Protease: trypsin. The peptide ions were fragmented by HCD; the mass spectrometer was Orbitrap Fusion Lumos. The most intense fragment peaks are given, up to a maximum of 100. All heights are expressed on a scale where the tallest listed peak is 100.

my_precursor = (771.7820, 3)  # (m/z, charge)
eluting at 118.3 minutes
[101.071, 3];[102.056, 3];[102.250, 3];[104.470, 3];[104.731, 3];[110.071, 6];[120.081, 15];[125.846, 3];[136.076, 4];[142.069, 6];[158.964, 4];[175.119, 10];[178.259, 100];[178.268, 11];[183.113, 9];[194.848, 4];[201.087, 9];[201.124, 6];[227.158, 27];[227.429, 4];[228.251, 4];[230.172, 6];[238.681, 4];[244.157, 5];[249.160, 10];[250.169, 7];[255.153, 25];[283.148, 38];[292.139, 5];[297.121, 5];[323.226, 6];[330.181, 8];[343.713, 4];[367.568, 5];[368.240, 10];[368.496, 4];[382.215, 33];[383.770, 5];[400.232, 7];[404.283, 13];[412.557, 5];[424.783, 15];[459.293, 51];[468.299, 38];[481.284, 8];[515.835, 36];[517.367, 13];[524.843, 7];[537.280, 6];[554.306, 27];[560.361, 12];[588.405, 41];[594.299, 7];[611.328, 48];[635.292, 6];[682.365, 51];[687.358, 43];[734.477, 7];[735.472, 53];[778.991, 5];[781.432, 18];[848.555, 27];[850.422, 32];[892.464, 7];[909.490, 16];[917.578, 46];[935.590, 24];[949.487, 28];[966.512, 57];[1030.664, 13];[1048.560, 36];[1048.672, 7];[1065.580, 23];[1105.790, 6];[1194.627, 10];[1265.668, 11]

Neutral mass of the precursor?
M = (m/z − 1.00728) × 3 = 2312.324 Da.

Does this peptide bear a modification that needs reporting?
Yes, it bears a TMTpro tag on the N-terminus.

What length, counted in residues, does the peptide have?
Peptide length = 20 residues.

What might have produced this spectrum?
[+304.2071]-VLAFLSLAEVGQVAGPGPQR
Certainty: secure, 99%

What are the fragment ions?
175.119 = y1+ | 400.232 = y3+ | 554.306 = y5+ | 611.328 = y6+ | 682.365 = y7+ | 781.432 = y8+ | 909.490 = y9+ | 966.512 = y10+ | 1065.580 = y11+ | 1194.627 = y12+ | 1265.668 = y13+ | 404.283 = b1+ | 517.367 = b2+ | 588.405 = b3+ | 735.472 = b4+ | 848.555 = b5+ | 935.590 = b6+ | 1048.672 = b7+ | 537.280 = y5-NH3+ | 594.299 = y6-NH3+ | 892.464 = y9-NH3+ | 949.487 = y10-NH3+ | 1048.560 = y11-NH3+ | 917.578 = b6-H2O+ | 1030.664 = b7-H2O+ | 183.113 = internal-LS-H2O | 201.087 = internal-AE | 201.124 = internal-LS | 101.071 = Imm-Q | 102.056 = Imm-E | 120.081 = Imm-F

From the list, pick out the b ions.
b1, b2, b3, b4, b5, b6 and b7.

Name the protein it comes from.
Cullin-associated NEDD8-dissociated protein 2 (Cand2, Q6ZQ73), residues 840 to 859.

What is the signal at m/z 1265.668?
mz=1265.668; ion=y13+; description=the last 13 residues (AEVGQVAGPGPQR), charge 1+